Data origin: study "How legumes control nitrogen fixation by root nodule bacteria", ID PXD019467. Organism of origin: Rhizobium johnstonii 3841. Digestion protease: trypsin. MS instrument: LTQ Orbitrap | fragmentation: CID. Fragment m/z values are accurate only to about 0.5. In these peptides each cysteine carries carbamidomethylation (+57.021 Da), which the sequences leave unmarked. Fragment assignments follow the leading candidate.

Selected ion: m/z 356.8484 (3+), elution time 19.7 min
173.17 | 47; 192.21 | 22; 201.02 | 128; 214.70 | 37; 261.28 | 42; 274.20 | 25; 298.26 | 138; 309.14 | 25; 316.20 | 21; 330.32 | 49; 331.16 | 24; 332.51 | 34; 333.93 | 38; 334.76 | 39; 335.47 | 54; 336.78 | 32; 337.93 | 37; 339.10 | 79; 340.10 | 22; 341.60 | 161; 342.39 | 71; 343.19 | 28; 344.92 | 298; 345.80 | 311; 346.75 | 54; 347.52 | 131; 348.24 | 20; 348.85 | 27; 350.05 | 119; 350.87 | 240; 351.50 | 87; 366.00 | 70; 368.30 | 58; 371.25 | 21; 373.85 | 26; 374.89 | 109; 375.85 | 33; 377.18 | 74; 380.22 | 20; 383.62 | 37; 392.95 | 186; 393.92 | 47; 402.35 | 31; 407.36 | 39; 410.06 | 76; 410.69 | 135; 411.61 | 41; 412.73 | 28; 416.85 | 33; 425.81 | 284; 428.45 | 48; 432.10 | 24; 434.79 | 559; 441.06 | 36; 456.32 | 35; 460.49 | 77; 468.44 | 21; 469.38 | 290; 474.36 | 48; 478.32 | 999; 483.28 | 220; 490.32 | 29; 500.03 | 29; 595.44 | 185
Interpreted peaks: y5 at 595.44, y8++ at 434.79, y9++ at 478.32, b2 at 201.02, b3 at 316.20, y8-H2O++ at 425.81, y9-H2O++ at 469.38, y5++ or b3-H2O at 298.26, p-H2O+++ at 350.87
Candidates:
* ISDGTPDHVK (99%)
Elemental formula: C45H73N13O17 | Error: -1.3 ppm | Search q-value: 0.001 | Residues whose order the peaks leave open: G4-T5, P6-K10